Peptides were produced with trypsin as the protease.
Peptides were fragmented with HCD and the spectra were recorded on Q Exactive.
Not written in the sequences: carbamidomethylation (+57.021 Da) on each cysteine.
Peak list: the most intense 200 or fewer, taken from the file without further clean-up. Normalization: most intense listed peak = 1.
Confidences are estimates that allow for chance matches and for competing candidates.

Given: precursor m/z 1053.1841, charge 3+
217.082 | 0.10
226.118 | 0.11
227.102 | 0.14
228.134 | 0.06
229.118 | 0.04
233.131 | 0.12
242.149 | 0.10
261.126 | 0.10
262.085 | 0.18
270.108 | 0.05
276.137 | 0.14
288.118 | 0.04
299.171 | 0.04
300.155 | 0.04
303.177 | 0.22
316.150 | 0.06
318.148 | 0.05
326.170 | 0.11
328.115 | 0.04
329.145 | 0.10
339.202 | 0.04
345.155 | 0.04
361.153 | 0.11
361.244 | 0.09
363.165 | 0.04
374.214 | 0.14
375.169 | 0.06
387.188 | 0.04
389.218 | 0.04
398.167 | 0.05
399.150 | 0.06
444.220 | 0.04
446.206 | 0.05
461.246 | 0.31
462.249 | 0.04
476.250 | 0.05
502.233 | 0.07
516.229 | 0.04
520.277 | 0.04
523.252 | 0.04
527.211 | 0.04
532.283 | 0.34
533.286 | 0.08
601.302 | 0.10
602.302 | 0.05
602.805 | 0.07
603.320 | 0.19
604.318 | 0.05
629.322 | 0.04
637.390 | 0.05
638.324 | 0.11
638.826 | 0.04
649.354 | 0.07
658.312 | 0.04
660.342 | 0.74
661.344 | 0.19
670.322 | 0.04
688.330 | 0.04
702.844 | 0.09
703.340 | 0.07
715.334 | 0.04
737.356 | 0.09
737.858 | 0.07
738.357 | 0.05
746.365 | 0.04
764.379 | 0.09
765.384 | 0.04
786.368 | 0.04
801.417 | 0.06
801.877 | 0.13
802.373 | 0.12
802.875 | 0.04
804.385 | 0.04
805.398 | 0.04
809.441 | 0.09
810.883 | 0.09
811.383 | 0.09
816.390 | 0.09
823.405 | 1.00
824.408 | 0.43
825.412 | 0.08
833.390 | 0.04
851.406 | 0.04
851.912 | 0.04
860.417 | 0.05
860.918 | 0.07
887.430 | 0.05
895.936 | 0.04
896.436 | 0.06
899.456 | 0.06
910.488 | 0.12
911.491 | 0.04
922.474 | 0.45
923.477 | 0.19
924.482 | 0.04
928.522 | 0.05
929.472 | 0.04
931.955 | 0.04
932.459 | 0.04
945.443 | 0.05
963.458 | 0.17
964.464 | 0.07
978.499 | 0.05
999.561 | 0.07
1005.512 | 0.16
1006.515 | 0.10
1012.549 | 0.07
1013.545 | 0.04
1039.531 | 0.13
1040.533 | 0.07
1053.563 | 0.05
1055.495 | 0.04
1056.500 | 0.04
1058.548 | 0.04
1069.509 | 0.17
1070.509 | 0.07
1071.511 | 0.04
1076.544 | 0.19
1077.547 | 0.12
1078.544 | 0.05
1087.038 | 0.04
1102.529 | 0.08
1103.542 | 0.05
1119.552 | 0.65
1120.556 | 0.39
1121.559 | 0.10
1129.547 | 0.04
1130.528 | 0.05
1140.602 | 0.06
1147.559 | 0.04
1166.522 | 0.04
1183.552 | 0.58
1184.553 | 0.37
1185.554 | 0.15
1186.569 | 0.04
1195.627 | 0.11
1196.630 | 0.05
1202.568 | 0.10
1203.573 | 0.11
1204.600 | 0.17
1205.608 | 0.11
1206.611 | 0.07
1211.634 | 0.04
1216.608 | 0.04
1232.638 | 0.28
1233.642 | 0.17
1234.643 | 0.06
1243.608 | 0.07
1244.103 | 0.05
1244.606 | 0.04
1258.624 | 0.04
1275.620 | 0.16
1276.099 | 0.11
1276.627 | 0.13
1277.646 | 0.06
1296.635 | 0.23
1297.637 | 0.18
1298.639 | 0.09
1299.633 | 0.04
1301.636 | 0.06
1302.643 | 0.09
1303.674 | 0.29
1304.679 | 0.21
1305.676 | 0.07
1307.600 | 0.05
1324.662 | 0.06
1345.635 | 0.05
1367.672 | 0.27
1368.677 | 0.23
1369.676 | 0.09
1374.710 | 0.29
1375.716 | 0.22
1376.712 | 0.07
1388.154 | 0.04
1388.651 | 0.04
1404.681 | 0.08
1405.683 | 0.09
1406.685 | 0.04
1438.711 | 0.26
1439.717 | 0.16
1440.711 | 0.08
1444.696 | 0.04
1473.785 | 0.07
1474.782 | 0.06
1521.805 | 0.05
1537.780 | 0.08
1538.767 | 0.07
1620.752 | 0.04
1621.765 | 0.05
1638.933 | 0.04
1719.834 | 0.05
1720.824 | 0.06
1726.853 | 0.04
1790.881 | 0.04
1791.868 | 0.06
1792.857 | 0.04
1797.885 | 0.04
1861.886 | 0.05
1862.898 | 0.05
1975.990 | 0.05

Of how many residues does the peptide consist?
Number of residues: 31.

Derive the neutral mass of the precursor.
The neutral mass is 3156.530 Da, from (m/z − 1.00728) × 3.

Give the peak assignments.
* 303.177 = y3 +GAR
* 374.214 = y4 +A
* 461.246 = y5 +S
* 532.283 = y6 +A
* 603.320 = y7 +A
* 660.342 = y8 +G
* 823.405 = y9 +Y
* 922.474 = y10 +V
* 1069.509 = y11 +M(ox)
* 1183.552 = y12 +N
* 1296.635 = y13 +I
* 1367.672 = y14 +A
* 1438.711 = y15 +A
* 1537.780 = y16 +V
* 276.137 = b2 +KM(ox)
* 502.233 = b4 +PE
* 601.302 = b5 +V
* 816.390 = b8 +GGT
* 963.458 = b9 +F
* 1076.544 = b10 +I
* 1204.600 = b11 +Q
* 602.805 = b11^2
* 638.324 = b12^2 +A
* 1404.681 = b13 +E
* 702.844 = b13^2
* 746.365 = b14^2 +S
* 1620.752 = b15 +E
* 810.883 = b15^2
* 1719.834 = b16 +V
* 860.417 = b16^2
* 895.936 = b17^2 +A
* 1861.886 = b18 +A
* 444.220 = y5-NH3
* 805.398 = y9-H2O
* 1005.512 = y11-CH4SO
* 1119.552 = y12-CH4SO
* 1166.522 = y12-NH3
* 1232.638 = y13-CH4SO
* 1303.674 = y14-CH4SO
* 1374.710 = y15-CH4SO
* 1473.785 = y16-CH4SO
* 899.456 = b9-CH4SO
* 945.443 = b9-H2O
* 1012.549 = b10-CH4SO
* 1140.602 = b11-CH4SO
* 1211.634 = b12-CH4SO
* 629.322 = b12-H2O^2
* 737.356 = b14-H2O^2
* 801.877 = b15-H2O^2
* 851.406 = b16-H2O^2
* 1726.853 = b17-CH4SO
* 217.082 = int ES
* 227.102 = int PE
* 228.134 = int IN
* 229.118 = int EV
* 242.149 = int IQ
* 262.085 = int NM(ox)
* 270.108 = int AES-H2O
* 288.118 = int AES
* 299.171 = int AIN
* 300.155 = int EVA
* 316.150 = int SEV
* 326.170 = int PEV
* 329.145 = int QAE
* 361.153 = int NM(ox)V
* 363.165 = int GGTF
* 375.169 = int INM(ox)
* 387.188 = int SEVA
* 389.218 = int FIQ
* 446.206 = int AINM(ox)
* 462.249 = y5 M+1
* 533.286 = y6 M+1
* 602.302 = b5 M+1
* 604.318 = y7 M+1
* 638.826 = b12^2 M+1
* 661.344 = y8 M+1
* 703.340 = b13^2 M+1
* 737.858 = b14-H2O^2 M+1
* 738.357 = b14-H2O^2 M+2
* 802.373 = b15-H2O^2 M+1
* 802.875 = b15-H2O^2 M+2
* 811.383 = b15^2 M+1
* 824.408 = y9 M+1
* 825.412 = y9 M+2
* 851.912 = b16-H2O^2 M+1
* 860.918 = b16^2 M+1
* 896.436 = b17^2 M+1
* 923.477 = y10 M+1
* 924.482 = y10 M+2
* 964.464 = b9 M+1
* 1006.515 = y11-CH4SO M+1
* 1013.545 = b10-CH4SO M+1
* 1070.509 = y11 M+1
* 1071.511 = y11 M+2
* 1077.547 = b10 M+1
* 1078.544 = b10 M+2
* 1120.556 = y12-CH4SO M+1
* 1121.559 = y12-CH4SO M+2
* 1184.553 = y12 M+1
* 1185.554 = y12 M+2
* 1205.608 = b11 M+1
* 1206.611 = b11 M+2
* 1233.642 = y13-CH4SO M+1
* 1234.643 = y13-CH4SO M+2
* 1297.637 = y13 M+1
* 1298.639 = y13 M+2
* 1299.633 = y13 M+3
* 1304.679 = y14-CH4SO M+1
* 1305.676 = y14-CH4SO M+2
* 1368.677 = y14 M+1
* 1369.676 = y14 M+2
* 1375.716 = y15-CH4SO M+1
* 1376.712 = y15-CH4SO M+2
* 1405.683 = b13 M+1
* 1406.685 = b13 M+2
* 1439.717 = y15 M+1
* 1440.711 = y15 M+2
* 1474.782 = y16-CH4SO M+1
* 1621.765 = b15 M+1
* 1720.824 = b16 M+1
* 1862.898 = b18 M+1

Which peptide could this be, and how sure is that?
KM(ox)PEVGGTFIQAESEVAAINM(ox)VYGAASAGAR - 99%

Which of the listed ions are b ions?
b2, b4, b5, b8, b9, b10, b11, b12, b13, b14, b15, b16, b17 and b18.

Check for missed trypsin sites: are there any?
The count is 1, after K1.

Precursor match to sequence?
Calculated m/z: 1053.1813; error: +2.7 ppm.

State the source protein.
Pyruvate flavodoxin/ferredoxin oxidoreductase domain protein (Cthe_0866, A3DDS1, Acetivibrio thermocellus), residues 37 to 67.